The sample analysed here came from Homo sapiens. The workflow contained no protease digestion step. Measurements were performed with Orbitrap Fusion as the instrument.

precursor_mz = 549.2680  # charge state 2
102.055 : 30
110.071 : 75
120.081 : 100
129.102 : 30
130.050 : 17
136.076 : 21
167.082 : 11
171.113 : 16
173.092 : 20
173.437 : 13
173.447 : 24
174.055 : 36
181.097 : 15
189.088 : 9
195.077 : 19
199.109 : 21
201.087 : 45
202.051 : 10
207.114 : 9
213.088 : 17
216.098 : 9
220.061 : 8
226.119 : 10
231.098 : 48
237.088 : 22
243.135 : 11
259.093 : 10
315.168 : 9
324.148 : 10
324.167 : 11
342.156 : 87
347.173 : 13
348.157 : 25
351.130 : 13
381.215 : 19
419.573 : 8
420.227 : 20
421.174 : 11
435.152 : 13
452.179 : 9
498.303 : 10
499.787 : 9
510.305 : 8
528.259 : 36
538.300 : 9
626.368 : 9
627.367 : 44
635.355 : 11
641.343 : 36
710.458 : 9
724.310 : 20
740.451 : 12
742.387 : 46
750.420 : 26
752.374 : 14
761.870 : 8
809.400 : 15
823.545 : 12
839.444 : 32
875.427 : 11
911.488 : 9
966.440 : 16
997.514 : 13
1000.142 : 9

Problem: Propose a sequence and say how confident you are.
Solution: EEPTISVHW [99%]

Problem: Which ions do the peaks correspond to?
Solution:
ion	m/z
y2	342.156
immonium H	110.071
a2	231.098
y6	742.387
y5	641.343
y4	528.259
y7	839.444
a1	102.055
y7^2	420.227
b8-H2O	875.427
int. PTISVH	635.355
int. SVH	324.167
b2	259.093
y2-H2O	324.148

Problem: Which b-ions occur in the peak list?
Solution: b2.